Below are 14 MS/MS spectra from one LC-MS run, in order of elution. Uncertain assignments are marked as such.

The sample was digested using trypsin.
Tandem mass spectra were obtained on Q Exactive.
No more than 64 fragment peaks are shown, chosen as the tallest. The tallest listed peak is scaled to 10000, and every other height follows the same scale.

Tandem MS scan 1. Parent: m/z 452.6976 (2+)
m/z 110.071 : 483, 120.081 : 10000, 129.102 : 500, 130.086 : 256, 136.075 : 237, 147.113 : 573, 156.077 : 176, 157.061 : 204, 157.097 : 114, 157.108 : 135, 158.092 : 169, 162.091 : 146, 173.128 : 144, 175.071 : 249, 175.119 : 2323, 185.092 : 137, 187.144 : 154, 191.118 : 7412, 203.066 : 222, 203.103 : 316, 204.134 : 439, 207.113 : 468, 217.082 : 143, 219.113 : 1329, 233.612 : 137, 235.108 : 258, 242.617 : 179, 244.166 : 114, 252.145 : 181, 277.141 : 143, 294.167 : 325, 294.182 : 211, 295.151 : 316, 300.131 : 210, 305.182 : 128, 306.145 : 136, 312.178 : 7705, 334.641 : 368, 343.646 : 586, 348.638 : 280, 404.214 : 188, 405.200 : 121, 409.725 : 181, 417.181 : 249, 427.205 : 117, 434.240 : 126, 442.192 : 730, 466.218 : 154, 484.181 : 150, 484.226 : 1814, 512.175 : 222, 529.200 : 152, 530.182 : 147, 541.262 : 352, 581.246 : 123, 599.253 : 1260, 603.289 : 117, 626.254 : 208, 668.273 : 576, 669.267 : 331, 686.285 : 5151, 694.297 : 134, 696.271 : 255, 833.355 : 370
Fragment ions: 120.081 F immonium; 312.178 y2+; 191.118 a2+; 686.285 y6+; 175.119 y1+; 484.226 y4+; 219.113 b2+; 599.253 y5+; 343.646 y6++; 668.273 y6-H2O+; 110.071 H immonium; 207.113 int FS-CO; 833.355 y7+; 334.641 y6-H2O++; 294.167 y2-H2O+; 295.151 y2-NH3+; 235.108 int FS; 175.071 int SD-CO; 417.181 y7++; 203.066 int SD; 300.131 y5++; 242.617 y4++; 158.092 y1-NH3+; 466.218 y4-H2O+; 233.612 y4-H2O++; 306.145 b3+; 157.108 y1-H2O+; 581.246 y5-H2O+; 427.205 y3+
Assignment: AFSDGDHR [firm, 99%]
Bonds covered: 7 of 7; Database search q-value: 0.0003; Specificity: one end was not made by the enzyme

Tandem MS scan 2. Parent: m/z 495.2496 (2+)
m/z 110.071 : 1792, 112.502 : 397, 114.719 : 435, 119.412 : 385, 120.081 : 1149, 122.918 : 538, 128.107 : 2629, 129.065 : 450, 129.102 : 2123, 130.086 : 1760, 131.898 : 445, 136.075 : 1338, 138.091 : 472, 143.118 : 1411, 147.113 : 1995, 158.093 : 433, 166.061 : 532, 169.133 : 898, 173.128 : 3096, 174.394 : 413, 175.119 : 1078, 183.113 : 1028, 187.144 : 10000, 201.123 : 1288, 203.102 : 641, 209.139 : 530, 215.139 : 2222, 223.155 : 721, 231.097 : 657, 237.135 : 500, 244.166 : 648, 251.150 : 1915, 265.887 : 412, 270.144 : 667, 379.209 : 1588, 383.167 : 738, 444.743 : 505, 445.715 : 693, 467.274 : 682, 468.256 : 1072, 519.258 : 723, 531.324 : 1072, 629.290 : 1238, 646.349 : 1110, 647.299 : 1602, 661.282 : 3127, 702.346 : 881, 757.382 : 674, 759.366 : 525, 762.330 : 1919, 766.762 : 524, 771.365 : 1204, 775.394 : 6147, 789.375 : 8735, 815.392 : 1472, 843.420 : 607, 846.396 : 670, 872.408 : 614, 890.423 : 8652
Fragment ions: 789.375 y7+; 890.423 y8+; 173.128 a2+; 129.102 y1-H2O+; 147.113 y1+; 130.086 y1-NH3+; 201.123 b2+; 771.365 y7-H2O+; 120.081 F immonium; 183.113 b2-H2O+; 702.346 y6+; 445.715 y8++; 270.144 b3-H2O+; 872.408 y8-H2O+
Assignment: VTSLSEGFK + a sodium ion in place of a proton (+21.982 Da) (site open) [good, 90%]

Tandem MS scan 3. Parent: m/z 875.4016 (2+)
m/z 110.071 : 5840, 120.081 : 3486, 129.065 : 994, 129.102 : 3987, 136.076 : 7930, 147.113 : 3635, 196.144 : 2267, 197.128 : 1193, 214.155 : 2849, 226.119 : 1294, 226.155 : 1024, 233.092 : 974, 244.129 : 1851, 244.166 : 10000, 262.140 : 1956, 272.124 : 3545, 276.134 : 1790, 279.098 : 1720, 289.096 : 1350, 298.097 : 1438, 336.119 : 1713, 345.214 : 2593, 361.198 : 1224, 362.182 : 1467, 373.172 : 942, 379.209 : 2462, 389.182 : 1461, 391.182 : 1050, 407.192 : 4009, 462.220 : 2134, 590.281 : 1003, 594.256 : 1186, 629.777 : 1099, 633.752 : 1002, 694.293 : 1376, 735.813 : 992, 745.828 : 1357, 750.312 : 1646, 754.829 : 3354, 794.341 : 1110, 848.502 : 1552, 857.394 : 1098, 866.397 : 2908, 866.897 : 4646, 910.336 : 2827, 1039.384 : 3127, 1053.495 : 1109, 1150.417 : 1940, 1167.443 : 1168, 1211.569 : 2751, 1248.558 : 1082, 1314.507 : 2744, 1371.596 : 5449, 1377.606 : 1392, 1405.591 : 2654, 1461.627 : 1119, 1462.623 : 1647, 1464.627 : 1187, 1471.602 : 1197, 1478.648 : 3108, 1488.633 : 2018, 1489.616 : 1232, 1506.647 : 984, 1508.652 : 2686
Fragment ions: 244.166 y2+; 110.071 H immonium; 1371.596 y13+; 866.897 precursor-NH3++; 129.102 y1-H2O+; 147.113 y1+; 754.829 y14++; 1478.648 a14+; 866.397 precursor-H2O++; 214.155 a2+; 1211.569 y12+; 1508.652 y14+; 1405.591 b13+; 345.214 y3+; 379.209 b3+; 1488.633 b14-H2O+; 362.182 b3-NH3+; 298.097 int HC(cam); 1377.606 a13+; 694.293 b13-H2O++; 745.828 y14-H2O++; 1489.616 b14-NH3+; 361.198 b3-H2O+; 1053.495 y10+; 226.155 y2-H2O+; 129.065 int AG; 1506.647 b14+
Assignment: QIHC(cam)SAGGVWSAETPK + a sodium ion in place of a proton (+21.982 Da) (site open) [tentative, 40%]; alternatively another sequence or form [tentative, 60%]

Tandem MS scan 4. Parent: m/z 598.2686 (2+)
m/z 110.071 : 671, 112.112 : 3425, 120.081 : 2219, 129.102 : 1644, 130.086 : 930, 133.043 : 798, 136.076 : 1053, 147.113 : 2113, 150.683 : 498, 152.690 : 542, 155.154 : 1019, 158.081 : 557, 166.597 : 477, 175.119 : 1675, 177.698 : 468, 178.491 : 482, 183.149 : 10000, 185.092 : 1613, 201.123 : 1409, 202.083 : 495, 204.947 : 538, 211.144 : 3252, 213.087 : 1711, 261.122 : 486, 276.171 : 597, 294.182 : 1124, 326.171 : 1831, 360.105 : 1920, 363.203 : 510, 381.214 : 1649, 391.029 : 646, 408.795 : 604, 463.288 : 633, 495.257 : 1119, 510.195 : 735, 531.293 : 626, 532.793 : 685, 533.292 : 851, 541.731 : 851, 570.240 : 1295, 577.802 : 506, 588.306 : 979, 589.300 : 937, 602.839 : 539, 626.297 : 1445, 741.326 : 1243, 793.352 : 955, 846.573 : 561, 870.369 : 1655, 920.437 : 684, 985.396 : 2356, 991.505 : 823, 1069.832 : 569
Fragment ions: 183.149 a2+; 112.112 a1+; 211.144 b2+; 985.396 y8+; 120.081 F immonium; 147.113 y1+; 360.105 int DED; 326.171 b3+; 870.369 y7+; 381.214 y3+; 129.102 y1-H2O+; 626.297 y5+; 570.240 b5+; 741.326 y6+; 294.182 y2+; 495.257 y4+; 130.086 y1-NH3+; 276.171 y2-H2O+; 363.203 y3-H2O+; 202.083 int NS
Assignment: (+26)-LADEDMNSFK [good, 90%]
Bonds covered: 8 of 9; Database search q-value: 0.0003

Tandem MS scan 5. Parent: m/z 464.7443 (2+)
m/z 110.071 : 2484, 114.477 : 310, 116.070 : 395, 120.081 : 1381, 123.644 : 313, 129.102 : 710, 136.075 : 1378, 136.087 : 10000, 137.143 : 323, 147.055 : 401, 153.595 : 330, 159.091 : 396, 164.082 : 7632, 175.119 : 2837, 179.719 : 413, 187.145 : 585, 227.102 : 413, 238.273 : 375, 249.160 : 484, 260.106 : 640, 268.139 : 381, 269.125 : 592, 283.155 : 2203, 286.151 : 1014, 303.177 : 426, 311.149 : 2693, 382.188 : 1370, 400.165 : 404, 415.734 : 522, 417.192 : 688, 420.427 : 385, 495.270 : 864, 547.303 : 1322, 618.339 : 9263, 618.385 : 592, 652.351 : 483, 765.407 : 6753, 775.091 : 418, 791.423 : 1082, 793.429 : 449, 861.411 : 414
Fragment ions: 136.087 a1+; 618.339 y5+; 164.082 b1+; 765.407 y6+; 175.119 y1+; 311.149 b2+; 110.071 H immonium; 283.155 a2+; 120.081 F immonium; 382.188 b3+; 547.303 y4+; 286.151 y2-NH3+; 495.270 b4+; 417.192 y3-NH3+; 260.106 int MQ; 303.177 y2+
Assignment: (+26)-HFALMQR [good, 85%]; alternatively another sequence or form [speculative, 15%]
Bonds covered: 6 of 6; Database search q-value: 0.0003

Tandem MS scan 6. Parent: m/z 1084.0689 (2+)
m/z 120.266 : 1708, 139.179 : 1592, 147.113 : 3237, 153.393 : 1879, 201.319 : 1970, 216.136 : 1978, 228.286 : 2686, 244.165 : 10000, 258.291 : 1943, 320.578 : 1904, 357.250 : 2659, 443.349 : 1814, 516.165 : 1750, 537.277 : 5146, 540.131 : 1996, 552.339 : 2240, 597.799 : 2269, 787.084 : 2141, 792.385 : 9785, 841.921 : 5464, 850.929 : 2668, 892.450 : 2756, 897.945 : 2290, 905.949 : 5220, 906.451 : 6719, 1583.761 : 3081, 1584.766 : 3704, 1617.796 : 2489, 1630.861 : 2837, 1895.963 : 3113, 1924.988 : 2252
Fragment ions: 244.165 y2+; 792.385 b14++; 906.451 b16++ 13C; 841.921 b15++; 905.949 b16++; 537.277 b5+; 1584.766 b14+ 13C; 147.113 y1+; 1583.761 b14+; 1630.861 y14+; 850.929 y15-NH3++; 357.250 y3+
Assignment: VVNHSPQPQNVVFDVQIPK with a sodium ion in place of a proton (+21.982 Da) (unlocalised) [tentative, 40%]; alternatively another sequence or form [tentative, 60%]

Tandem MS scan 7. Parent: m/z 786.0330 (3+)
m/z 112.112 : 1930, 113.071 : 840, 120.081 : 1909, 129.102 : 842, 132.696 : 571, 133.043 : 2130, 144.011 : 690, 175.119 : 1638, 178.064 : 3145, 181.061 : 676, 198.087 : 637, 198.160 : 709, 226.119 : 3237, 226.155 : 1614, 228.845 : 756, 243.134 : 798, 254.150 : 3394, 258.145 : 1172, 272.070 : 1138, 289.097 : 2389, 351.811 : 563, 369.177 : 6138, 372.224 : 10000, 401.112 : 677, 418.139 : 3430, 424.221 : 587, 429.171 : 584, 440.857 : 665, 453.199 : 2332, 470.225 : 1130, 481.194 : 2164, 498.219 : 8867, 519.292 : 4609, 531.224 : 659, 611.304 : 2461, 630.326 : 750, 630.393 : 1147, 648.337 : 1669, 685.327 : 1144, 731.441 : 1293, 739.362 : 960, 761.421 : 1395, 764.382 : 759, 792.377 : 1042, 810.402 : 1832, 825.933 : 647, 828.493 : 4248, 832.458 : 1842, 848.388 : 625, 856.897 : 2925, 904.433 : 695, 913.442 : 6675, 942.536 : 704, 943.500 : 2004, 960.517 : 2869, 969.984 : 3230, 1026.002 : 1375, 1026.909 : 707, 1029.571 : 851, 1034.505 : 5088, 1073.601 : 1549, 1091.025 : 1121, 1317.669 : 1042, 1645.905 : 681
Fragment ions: 913.442 y16++; 1034.505 y18++; 828.493 y7+; 418.139 b3+; 969.984 y17++; 856.897 y15++; 289.097 b2+; 133.043 a1+; 175.119 y1+; 731.441 y6+; 630.393 y5+; 272.070 b2-NH3+; 792.377 y14++; 1029.571 y9+; 942.536 y8+; 904.433 y16-H2O++; 401.112 b3-NH3+; 531.224 b4+; 848.388 y15-NH3++
Assignment: C(cam)QEILEVDC(cam)SASNPTQTLLR, carrying a sodium ion in place of a proton (+21.982 Da) at an undetermined site [good, 90%]

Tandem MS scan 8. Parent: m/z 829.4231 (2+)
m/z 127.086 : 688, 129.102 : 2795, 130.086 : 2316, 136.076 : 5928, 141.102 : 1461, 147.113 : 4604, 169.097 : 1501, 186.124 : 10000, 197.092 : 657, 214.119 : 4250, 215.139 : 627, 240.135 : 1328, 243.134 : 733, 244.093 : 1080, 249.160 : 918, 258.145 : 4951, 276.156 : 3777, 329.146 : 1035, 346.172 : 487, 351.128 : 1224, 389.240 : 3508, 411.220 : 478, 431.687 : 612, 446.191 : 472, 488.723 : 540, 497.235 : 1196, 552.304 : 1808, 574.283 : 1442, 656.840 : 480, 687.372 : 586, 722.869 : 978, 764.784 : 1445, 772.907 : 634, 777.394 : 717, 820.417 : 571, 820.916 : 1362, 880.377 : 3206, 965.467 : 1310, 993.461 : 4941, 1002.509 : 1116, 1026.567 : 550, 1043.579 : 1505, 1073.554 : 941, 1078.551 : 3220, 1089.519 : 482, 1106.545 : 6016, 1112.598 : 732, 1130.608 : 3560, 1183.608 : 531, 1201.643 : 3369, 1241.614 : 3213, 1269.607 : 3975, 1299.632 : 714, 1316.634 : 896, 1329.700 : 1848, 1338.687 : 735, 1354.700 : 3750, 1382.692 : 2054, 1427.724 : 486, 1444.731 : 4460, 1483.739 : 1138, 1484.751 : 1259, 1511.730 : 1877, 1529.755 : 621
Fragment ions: none made
Assignment: none found

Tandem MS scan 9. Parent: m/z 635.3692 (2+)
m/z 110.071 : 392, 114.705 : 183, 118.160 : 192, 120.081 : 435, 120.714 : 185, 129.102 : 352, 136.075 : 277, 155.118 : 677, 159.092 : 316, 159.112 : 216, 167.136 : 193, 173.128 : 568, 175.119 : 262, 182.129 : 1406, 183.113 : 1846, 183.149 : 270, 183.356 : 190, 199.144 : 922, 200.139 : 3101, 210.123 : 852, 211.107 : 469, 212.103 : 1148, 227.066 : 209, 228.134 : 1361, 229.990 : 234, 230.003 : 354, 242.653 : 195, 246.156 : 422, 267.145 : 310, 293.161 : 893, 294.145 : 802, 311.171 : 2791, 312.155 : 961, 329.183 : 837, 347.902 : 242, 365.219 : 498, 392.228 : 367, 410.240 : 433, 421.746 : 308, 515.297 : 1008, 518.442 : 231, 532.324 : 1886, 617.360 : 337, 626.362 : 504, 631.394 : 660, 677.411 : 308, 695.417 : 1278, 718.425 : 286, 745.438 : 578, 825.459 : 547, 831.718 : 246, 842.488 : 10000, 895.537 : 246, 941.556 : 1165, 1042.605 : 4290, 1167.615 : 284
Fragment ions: 842.488 y7+; 1042.605 y9+; 200.139 a2+; 311.171 b3-H2O+; 532.324 y4+; 228.134 b2+; 941.556 y8+; 212.103 int PN; 515.297 y4-NH3+; 312.155 b3-NH3+; 210.123 b2-H2O+; 329.183 b3+; 631.394 y5+; 745.438 y6+; 825.459 y7-NH3+; 626.362 precursor-H2O++; 211.107 b2-NH3+; 120.081 F immonium; 410.240 b4-H2O+; 421.746 y7++; 677.411 int PNVPIR
Assignment: QVTVPNVPIRF [firm, 99%]
Bonds covered: 6 of 10; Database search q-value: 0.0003; Specificity: one end was not made by the enzyme

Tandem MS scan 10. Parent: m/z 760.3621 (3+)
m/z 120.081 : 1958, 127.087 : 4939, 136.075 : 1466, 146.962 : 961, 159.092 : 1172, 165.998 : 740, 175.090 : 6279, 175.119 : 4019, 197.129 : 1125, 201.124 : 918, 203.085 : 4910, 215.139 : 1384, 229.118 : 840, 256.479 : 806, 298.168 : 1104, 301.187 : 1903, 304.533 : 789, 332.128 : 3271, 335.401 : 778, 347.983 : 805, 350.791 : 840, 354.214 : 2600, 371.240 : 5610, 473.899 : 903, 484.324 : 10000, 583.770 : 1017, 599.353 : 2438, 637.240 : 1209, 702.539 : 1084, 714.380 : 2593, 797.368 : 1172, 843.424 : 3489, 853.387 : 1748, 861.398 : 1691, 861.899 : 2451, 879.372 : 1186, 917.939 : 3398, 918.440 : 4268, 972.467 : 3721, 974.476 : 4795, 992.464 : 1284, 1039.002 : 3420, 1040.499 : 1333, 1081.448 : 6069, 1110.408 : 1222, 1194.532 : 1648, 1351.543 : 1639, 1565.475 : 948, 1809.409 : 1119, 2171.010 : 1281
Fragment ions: 484.324 y4+; 175.090 a2+; 1081.448 b9+; 371.240 y3+; 203.085 b2+; 974.476 y16++; 918.440 y15++ 13C; 175.119 y1+; 972.467 y8+; 843.424 y7+; 1039.002 y17++; 917.939 y15++; 332.128 b3+; 354.214 y3-NH3+; 714.380 y6+; 861.899 y14++ 13C; 599.353 y5+; 861.398 y14++; 1194.532 b10+; 797.368 y13++; 197.129 int PV; 201.124 int DL-CO; 229.118 int DL
Assignment: AMELLQEEDLIEEDDIPVR plus a sodium ion in place of a proton (+21.982 Da), site not determined [good, 90%]

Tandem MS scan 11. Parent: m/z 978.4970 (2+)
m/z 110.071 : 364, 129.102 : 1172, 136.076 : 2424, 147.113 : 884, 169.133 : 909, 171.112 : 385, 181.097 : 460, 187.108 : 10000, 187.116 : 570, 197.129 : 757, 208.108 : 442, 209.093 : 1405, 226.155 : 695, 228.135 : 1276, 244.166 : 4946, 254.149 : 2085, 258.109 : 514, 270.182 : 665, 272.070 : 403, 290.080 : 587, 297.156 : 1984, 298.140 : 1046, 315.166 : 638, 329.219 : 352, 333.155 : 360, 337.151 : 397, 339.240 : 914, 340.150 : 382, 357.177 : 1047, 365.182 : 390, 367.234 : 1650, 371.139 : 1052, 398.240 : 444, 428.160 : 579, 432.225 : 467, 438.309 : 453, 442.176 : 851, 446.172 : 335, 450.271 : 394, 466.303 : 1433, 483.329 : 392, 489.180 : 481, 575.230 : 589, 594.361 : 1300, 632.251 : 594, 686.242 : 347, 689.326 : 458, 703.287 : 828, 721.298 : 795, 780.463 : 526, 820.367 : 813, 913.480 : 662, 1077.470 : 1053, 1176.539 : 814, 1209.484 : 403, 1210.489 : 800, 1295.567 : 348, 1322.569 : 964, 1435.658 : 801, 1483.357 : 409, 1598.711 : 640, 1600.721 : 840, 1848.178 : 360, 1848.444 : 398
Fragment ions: 187.108 y2+; 254.149 int PVG; 297.156 y3-H2O+; 367.234 int PVGL; 466.303 int PVGLV; 594.361 int PVGLVQ; 228.135 int GAV; 1077.470 b10+; 371.139 b3-H2O+; 357.177 int VQE; 298.140 y3-NH3+; 703.287 b7-H2O+; 1176.539 b11+; 820.367 b8+; 721.298 b7+; 270.182 int VGL; 315.166 y3+; 632.251 b6-H2O+; 575.230 b5-H2O+; 290.080 b2+; 428.160 b4-H2O+; 780.463 y8+; 398.240 int GLVQ; 272.070 b2-H2O+; 333.155 int GFGA; 446.172 b4+
Assignment: EC(cam)VGFGAVQEVPVGLVQPA [good, 90%]
Bonds covered: 8 of 18; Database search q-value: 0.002; Specificity: one end was not made by the enzyme

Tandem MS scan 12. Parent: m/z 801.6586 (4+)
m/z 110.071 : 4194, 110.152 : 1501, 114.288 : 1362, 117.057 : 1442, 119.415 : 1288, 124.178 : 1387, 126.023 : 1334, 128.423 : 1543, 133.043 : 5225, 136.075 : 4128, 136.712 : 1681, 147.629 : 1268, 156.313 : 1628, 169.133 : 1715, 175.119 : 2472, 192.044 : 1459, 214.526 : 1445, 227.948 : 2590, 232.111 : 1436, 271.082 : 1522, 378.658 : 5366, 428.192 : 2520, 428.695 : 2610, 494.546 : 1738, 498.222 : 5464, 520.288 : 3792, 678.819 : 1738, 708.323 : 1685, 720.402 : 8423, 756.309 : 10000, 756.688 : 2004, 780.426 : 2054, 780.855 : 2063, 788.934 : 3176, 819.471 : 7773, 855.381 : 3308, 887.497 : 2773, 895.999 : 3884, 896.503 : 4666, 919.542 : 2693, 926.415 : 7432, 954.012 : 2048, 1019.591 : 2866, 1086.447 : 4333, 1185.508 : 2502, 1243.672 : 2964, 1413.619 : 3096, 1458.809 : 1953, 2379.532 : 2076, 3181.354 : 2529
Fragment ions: 756.309 b6+; 720.402 y6+; 819.471 y7+; 926.415 b8+; 378.658 b6++; 133.043 C(cam) immonium; 896.503 y16++ 13C; 1086.447 b9+; 110.071 H immonium; 895.999 y16++; 520.288 y4+; 855.381 b7+; 788.934 y14-H2O++; 1413.619 b12+; 1243.672 y11+; 1019.591 y9+; 428.695 b7++ 13C; 428.192 b7++; 1185.508 b10+; 175.119 y1+
Assignment: (+26)-SC(cam)RPNDVAC(cam)VLDPVHTISHTVVSLPTFR [speculative, 25%]; alternatively another sequence or form [fair, 75%]

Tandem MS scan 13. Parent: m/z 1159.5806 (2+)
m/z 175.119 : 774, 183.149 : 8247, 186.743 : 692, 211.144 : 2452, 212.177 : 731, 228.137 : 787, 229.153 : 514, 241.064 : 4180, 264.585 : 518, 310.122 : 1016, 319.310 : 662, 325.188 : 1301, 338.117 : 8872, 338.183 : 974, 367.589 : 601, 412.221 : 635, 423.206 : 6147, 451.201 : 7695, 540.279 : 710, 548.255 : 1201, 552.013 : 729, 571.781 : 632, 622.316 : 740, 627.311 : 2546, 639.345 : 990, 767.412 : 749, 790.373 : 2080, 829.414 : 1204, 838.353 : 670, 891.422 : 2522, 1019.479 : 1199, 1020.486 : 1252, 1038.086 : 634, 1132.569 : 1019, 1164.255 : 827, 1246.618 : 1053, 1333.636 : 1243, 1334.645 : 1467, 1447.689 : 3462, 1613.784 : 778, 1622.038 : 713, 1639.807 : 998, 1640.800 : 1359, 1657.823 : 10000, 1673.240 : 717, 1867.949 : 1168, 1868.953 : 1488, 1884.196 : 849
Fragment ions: 1657.823 y14+; 338.117 b3+; 183.149 int PL-CO; 451.201 b4+; 423.206 a4+; 241.064 b2+; 1447.689 y12+; 627.311 y5+; 891.422 y7+; 211.144 int PL; 790.373 y6+; 1868.953 y16+ 13C; 1334.645 y11+ 13C; 1640.800 y14-NH3+; 325.188 int PLN; 1020.486 y8+ 13C; 1333.636 y11+; 829.414 y14++; 548.255 b5+; 1019.479 y8+; 1867.949 y16+; 1246.618 y10+; 1132.569 y9+; 310.122 a3+; 1639.807 y14-H2O+; 639.345 int PLNSNL; 338.183 y2+; 175.119 y1+; 540.279 y4+; 412.221 int PLNS
Assignment: C(pyrocam)PPLPLPLNSNLQTYSTTYR [fair, 75%]; alternatively another sequence or form [speculative, 25%]

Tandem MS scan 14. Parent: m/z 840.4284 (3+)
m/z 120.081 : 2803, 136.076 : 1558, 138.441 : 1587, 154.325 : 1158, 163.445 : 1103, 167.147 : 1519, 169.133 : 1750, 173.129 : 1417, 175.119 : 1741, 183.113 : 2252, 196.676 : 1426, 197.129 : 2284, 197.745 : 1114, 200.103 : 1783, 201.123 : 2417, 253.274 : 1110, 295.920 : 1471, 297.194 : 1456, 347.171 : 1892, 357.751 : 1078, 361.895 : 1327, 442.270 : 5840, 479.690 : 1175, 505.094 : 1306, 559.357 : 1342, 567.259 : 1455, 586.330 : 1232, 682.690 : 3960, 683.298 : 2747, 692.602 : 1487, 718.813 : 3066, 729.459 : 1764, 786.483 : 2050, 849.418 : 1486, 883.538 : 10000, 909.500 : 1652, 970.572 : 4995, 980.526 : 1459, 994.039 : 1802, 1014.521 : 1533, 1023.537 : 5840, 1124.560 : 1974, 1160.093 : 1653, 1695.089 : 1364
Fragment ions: 883.538 y9+; 442.270 y9++; 1023.537 y21++; 970.572 y10+; 201.123 b2+; 183.113 b2-H2O+; 786.483 y8+; 1124.560 y23++; 729.459 y7+; 175.119 y1+; 1160.093 y24++; 1014.521 y21-H2O++; 173.129 a2+; 559.357 y5+
Assignment: VTASDPLEALGSEGALSPGGLASLLR plus a calcium ion in place of two protons (+37.947 Da), site not determined [tentative, 40%]; alternatively another sequence or form [tentative, 60%]